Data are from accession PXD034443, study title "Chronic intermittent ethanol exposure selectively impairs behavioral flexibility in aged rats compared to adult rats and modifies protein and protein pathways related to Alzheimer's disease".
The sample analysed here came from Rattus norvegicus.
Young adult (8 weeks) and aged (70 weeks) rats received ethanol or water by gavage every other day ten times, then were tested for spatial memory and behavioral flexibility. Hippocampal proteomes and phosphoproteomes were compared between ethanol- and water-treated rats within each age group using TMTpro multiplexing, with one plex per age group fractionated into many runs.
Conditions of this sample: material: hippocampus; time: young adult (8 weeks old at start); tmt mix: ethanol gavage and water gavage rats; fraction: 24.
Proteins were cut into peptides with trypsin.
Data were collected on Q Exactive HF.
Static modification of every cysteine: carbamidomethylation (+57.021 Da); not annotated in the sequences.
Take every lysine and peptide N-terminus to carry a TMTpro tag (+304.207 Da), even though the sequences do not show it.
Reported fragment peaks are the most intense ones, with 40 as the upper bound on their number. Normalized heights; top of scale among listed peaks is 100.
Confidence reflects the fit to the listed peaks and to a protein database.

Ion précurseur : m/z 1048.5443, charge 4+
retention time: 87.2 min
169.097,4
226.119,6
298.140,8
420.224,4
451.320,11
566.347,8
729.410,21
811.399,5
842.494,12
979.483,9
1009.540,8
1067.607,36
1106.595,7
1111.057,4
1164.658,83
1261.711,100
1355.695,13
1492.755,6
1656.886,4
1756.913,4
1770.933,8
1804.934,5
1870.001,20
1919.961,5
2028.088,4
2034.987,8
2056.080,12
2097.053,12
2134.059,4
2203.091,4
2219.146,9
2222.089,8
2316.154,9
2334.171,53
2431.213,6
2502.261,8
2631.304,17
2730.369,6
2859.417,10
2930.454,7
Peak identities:
451.320: y1 +K
566.347: y2 +D
729.410: y3 +Y
842.494: y4 +I
1067.607: y6 +PQ
1164.658: y7 +P
1261.711: y8 +P
1656.886: b12
1770.933: b13 +N
1870.001: b14 +V
2056.080: b15 +W
2219.146: b16 +Y
2334.171: b17 +D
2431.213: b18 +P
2502.261: b19 +A
2631.304: b20 +E
2730.369: b21 +V
2859.417: b22 +E
2930.454: b23 +A
2316.154: b17-H2O
2028.088: a15
169.097: int(PA)
226.119: int(PQ)
298.140: int(PAE)
420.224: int(PPPQ)
Sequences that fit:
1. ISVDDALQHPYINVWYDPAEVEAPPPQIYDK [0.99]
Chemical formula: C182[13C]14H290N40[15N]4O57
Theoretical neutral mass: 4190.1498 Da
Precursor mass error: -0.4 ppm
Intensity explained: 82%
Measured neutral mass: 4190.148 Da